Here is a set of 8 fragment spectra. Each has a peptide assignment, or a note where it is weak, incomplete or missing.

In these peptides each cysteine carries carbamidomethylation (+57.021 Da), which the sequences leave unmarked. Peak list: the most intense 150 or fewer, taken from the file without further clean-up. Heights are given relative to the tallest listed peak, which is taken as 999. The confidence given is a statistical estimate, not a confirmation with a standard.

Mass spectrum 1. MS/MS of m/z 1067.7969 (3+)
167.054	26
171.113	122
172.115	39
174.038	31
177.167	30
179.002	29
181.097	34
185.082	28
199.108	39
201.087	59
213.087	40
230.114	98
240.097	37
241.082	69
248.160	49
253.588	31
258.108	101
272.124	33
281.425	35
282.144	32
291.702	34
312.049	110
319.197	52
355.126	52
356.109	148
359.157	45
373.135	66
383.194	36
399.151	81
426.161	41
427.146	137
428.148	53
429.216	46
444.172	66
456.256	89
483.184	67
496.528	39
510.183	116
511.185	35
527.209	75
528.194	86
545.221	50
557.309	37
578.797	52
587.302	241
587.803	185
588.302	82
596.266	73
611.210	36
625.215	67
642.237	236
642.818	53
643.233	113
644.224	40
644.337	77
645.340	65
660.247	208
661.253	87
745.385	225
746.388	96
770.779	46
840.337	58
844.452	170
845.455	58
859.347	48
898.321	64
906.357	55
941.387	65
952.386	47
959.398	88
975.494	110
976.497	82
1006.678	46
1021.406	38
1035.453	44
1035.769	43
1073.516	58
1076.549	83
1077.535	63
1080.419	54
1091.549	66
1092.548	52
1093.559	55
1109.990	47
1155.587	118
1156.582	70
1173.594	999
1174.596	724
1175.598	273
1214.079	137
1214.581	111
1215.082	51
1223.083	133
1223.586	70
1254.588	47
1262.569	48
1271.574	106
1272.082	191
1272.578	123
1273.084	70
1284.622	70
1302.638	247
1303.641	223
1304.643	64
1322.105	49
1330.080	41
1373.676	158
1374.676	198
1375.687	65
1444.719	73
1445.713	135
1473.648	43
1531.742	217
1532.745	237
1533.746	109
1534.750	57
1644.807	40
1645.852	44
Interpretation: QEDATDPTTSS[Phospho]TNELSAAEPTMVTSTHATK, speculative, 35%; else QEDATDPTTS[Phospho]STNELSAAEPTMVTSTHATK, speculative, 30%; else QEDATDPTTSST[Phospho]NELSAAEPTMVTSTHATK, speculative, 15%; else QEDATDPT[Phospho]TSSTNELSAAEPTMVTSTHATK, speculative, 10%
What each peak is, assuming the first:
y11: 1173.59
y11 isotope: 1174.60
y11 2nd isotope: 1175.60
y12: 1302.64
y11 2+: 587.30
y15 isotope: 1532.75
b6-H2O: 642.24
y7: 745.39
y12 isotope: 1303.64
y15: 1531.74
b6: 660.25
y13 isotope: 1374.68
y24 2+ isotope: 1272.08
y11 2+ isotope: 587.80
y8: 844.45
y13: 1373.68
b3-NH3: 356.11
b4-NH3: 427.15
y24 2+ 2nd isotope: 1272.58
int(PT-CO): 171.11
y11-H2O: 1155.59
b6-H2O isotope: 643.23
y9: 975.49
y15 2nd isotope: 1533.75
y24 2+: 1271.57
b2: 258.11
a2: 230.11
y7 isotope: 746.39
y4: 456.26
b9: 959.40
b6 isotope: 661.25
b5-NH3: 528.19
y10: 1076.55
y9 isotope: 976.50
y11 2+ 2nd isotope: 588.30
y6: 644.34
b5-H2O: 527.21
y14: 1444.72
y12-H2O: 1284.62
y24 2+ 3rd isotope: 1273.08
y11-H2O isotope: 1156.58
b2-NH3: 241.08
b4: 444.17
b3: 373.14
y13 2nd isotope: 1375.69
y6 isotope: 645.34
b9-H2O: 941.39
y12 2nd isotope: 1304.64
y10 isotope: 1077.54
int(AE): 201.09
y8 isotope: 845.46
b8-H2O: 840.34
y15 3rd isotope: 1534.75
y12-H2O 2+: 642.82
b4-NH3 isotope: 428.15
y3: 319.20
b3-H2O: 355.13
b5: 545.22
y2: 248.16
y24-H2O 2+: 1262.57
int(PTMV): 429.22
int(SAAE): 359.16
b4-H2O: 426.16
int(DP): 213.09
int(PT-CO) isotope: 172.12
int(PT): 199.11
y5: 557.31
b2-H2O: 240.10
int(PT-H2O): 181.10
int(AAE): 272.12

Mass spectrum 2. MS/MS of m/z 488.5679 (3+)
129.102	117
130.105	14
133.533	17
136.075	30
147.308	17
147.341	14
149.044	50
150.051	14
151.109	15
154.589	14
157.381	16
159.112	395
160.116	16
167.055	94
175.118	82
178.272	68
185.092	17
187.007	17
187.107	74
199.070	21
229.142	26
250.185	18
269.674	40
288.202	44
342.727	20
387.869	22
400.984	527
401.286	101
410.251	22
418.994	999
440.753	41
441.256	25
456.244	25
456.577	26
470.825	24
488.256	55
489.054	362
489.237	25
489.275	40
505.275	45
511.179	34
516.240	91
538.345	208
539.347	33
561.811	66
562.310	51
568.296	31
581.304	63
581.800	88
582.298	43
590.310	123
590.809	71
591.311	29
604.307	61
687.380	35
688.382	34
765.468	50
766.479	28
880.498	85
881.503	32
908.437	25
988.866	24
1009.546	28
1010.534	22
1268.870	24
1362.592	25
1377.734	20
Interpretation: SVS[Phospho]TEDNIHLLR, good, 90%; else SVST[Phospho]EDNIHLLR, speculative, 10%
PTMs: phosphorylation on S3
What each peak is, assuming the first:
a2: 159.11
y4: 538.35
y10-H3PO4 2+: 590.31
y3: 401.29
y7: 880.50
y1: 175.12
b2: 187.11
y10-H3PO4 2+ isotope: 590.81
y6: 765.47
y8 2+: 505.28
y2: 288.20
y7 2+: 440.75
y4 2+: 269.67
y4 isotope: 539.35
y7 isotope: 881.50
y10-H3PO4 2+ 2nd isotope: 591.31
y6 isotope: 766.48
y8: 1009.55
y7 2+ isotope: 441.26
y8 isotope: 1010.53
a2 isotope: 160.12

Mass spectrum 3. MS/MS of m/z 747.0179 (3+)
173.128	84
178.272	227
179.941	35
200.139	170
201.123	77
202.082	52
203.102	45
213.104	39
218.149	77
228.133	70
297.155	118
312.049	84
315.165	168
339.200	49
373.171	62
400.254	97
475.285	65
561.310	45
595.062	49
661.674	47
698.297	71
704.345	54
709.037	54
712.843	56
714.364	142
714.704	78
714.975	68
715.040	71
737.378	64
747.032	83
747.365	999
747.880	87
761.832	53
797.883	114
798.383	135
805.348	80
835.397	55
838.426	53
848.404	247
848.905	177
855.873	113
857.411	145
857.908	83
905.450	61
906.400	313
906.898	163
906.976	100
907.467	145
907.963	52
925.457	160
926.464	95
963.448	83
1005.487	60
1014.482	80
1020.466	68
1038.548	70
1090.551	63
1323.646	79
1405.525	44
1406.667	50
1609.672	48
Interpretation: LSNITTSTTS[Phospho]DISTFDKEAK, tentative, 50%; else LSNITTSTT[Phospho]SDISTFDKEAK, speculative, 35%; else LSNITTST[Phospho]TSDISTFDKEAK, speculative, 10%
What each peak is, assuming the first:
y16 2+: 906.40
y2-H2O: 200.14
b3: 315.17
y16 2+ isotope: 906.90
y8: 925.46
y16-H3PO4 2+: 857.41
b3-H2O: 297.16
y15 2+: 855.87
y8 isotope: 926.46
a2: 173.13
y16-H3PO4 2+ isotope: 857.91
y14 2+: 805.35
y19-H3PO4 2+: 1014.48
y12-H3PO4: 1323.65
y2: 218.15
b2: 201.12
y9: 1038.55
int(NI): 228.13
y4: 475.29
y6: 737.38
int(DKE): 373.17
y13-H3PO4 2+: 712.84
y7: 838.43
y13 2+: 761.83
int(SN): 202.08
int(TT): 203.10

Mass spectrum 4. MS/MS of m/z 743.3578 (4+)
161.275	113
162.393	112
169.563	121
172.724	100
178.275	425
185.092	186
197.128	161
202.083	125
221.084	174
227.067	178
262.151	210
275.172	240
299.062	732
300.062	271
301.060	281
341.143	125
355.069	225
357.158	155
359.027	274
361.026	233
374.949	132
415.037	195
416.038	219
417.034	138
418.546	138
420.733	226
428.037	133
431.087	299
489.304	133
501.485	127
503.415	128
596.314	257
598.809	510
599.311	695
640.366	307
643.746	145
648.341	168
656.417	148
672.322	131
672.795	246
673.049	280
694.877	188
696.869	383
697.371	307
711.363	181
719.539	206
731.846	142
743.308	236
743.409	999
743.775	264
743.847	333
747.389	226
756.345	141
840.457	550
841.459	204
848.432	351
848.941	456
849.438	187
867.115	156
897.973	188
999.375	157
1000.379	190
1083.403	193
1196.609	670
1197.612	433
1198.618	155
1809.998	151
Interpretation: not identified

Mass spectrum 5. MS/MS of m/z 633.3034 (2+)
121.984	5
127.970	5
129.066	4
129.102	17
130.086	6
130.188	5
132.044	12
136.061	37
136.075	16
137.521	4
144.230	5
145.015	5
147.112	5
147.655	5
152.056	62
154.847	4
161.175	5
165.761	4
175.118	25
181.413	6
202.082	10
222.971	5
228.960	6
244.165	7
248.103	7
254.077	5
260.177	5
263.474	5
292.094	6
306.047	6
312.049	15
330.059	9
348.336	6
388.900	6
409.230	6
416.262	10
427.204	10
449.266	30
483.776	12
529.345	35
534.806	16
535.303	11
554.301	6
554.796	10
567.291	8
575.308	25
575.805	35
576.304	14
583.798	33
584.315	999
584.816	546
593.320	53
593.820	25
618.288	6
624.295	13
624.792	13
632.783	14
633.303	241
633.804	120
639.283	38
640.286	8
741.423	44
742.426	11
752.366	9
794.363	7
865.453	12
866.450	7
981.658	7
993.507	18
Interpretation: SNS[Phospho]RPDLIQR, fair, 75%; else S[Phospho]NSRPDLIQR, speculative, 25%
What each peak is, assuming the first:
prec-H3PO4 2+: 584.32
prec-H3PO4 2+ isotope: 584.82
prec 2+: 633.30
prec 2+ isotope: 633.80
y6: 741.42
b6-H3PO4: 639.28
y4: 529.35
y7 2+: 449.27
y1: 175.12
b9-H3PO4: 993.51
prec-H2O 2+: 624.30
prec-H2O 2+ isotope: 624.79
b8-H3PO4: 865.45
y8-H3PO4 2+: 483.78
y6 isotope: 742.43
b4-H3PO4: 427.20
b2: 202.08
y3: 416.26
b7-H3PO4: 752.37
b6-H3PO4 isotope: 640.29
b8-H3PO4 isotope: 866.45

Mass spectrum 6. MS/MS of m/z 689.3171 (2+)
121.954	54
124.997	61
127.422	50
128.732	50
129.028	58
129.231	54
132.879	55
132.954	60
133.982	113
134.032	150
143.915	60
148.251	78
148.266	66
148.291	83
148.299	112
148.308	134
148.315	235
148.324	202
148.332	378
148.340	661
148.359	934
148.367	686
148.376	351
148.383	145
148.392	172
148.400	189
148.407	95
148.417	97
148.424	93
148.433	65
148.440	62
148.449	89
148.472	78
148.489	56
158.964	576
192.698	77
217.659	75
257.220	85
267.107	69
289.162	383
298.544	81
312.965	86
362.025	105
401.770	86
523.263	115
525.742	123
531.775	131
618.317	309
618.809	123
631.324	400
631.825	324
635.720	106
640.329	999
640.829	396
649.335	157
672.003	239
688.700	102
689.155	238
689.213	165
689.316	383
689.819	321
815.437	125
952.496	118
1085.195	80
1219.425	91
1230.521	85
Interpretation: no confident match

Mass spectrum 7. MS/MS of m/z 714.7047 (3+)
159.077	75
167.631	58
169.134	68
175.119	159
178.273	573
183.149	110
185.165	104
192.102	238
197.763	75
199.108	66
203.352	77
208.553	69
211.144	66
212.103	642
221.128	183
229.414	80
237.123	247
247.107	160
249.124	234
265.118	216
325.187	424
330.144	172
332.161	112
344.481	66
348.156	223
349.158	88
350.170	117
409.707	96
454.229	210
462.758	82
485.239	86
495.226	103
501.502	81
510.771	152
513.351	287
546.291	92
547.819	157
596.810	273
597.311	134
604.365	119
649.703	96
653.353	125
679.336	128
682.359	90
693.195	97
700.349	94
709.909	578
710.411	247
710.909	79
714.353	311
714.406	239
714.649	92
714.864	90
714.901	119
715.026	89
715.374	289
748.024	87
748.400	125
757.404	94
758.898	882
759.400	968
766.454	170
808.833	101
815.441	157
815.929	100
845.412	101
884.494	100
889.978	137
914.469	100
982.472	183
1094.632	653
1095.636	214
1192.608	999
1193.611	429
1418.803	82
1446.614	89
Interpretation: unknown

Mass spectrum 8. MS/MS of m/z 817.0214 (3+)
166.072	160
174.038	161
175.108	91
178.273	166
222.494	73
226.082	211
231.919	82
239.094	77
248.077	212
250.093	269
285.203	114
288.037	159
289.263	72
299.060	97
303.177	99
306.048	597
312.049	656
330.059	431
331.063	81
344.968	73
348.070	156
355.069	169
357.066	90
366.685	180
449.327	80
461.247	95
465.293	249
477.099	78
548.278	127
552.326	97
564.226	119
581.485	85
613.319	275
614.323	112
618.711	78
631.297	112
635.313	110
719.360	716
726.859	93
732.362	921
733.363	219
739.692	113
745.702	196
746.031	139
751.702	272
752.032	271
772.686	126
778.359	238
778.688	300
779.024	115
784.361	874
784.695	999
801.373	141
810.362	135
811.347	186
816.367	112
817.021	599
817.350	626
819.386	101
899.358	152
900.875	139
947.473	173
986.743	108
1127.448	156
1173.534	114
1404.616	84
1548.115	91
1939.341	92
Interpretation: KRPTS[Phospho]PSISGSGSGGNS[Phospho]PSSSAGAR, fair, 65%; else KRPT[Phospho]SPSISGSGSGGNS[Phospho]PSSSAGAR, speculative, 15%; else KRPTSPS[Phospho]ISGSGSGGNS[Phospho]PSSSAGAR, speculative, 5%
What each peak is, assuming the first:
prec-H3PO4 3+ isotope: 784.70
y8: 732.36
prec-H3PO4 3+: 784.36
prec 3+ isotope: 817.35
prec 3+: 817.02
b4-H2O: 465.29
y8 isotope: 733.36
prec-NH3 3+: 811.35
y8 2+: 366.69
b8: 947.47
y12: 1127.45
y9: 899.36
b17-H3PO4 2+: 810.36
y6: 548.28
y12 2+: 564.23
b2: 285.20
y14-H3PO4: 1173.53
y7: 635.31
y3: 303.18
b5-H3PO4: 552.33
y5: 461.25
b16-H3PO4 2+: 726.86
y17-H3PO4: 1404.62

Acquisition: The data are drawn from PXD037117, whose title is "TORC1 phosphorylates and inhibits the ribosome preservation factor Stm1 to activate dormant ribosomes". Organisms in this study: Saccharomyces cerevisiae and Homo sapiens. Instrument for these spectra: Orbitrap Fusion Lumos.